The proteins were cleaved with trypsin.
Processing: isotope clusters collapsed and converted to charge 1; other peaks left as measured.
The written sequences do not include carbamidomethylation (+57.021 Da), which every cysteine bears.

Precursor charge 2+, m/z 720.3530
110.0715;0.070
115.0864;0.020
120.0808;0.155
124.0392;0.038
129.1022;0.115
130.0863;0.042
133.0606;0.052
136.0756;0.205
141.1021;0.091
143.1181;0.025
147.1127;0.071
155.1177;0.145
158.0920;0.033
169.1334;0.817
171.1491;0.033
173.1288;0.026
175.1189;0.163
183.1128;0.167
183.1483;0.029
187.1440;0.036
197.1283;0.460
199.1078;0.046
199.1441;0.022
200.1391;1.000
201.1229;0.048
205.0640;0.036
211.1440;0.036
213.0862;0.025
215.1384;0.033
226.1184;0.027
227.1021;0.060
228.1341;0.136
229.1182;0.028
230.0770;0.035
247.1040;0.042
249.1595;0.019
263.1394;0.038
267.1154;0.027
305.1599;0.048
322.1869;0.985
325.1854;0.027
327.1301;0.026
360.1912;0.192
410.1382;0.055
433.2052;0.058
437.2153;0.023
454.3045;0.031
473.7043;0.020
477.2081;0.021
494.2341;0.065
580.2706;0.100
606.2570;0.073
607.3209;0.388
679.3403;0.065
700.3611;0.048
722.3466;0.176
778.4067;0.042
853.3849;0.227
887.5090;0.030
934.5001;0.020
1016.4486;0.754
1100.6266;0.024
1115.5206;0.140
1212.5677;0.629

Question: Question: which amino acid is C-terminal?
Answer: Arginine, symbol R.

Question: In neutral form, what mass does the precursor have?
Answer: Multiplying (m/z − 1.00728) by 2 gives a neutral mass of 1438.691 Da.

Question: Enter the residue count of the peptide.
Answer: 12 residues.

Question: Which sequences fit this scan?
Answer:
  NIPVYMDIGDFR: 99%

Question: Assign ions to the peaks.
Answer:
* 200.1391 = a2
* 322.1869 = y2
* 169.1334 = int PV-CO
* 1016.4486 = y8
* 1212.5677 = y10
* 197.1283 = int PV
* 607.3209 = y5
* 853.3849 = y7
* 136.0756 = imm. Y
* 360.1912 = int PVY
* 722.3466 = y6
* 175.1189 = y1
* 120.0808 = imm. F
* 1115.5206 = y9
* 228.1341 = b2
* 606.2570 = int PVYMD
* 494.2341 = y4
* 433.2052 = int IGDF
* 410.1382 = int YMD
* 201.1229 = int DI-CO
* 305.1599 = y2-NH3
* 263.1394 = int VY
* 211.1440 = int IP
* 158.0920 = y1-NH3
* 183.1483 = int IP-CO
* 229.1182 = int DI
* 325.1854 = b3
* 437.2153 = y3
* 477.2081 = y4-NH3

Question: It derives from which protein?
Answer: Uncharacterized protein LOC126911614 (LOC126911614, A0A9R0DY23, Spodoptera frugiperda), residues 111 to 122.

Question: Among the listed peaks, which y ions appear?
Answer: y1, y2, y3, y4, y5, y6, y7, y8, y9 and y10.

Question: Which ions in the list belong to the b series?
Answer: b2 and b3.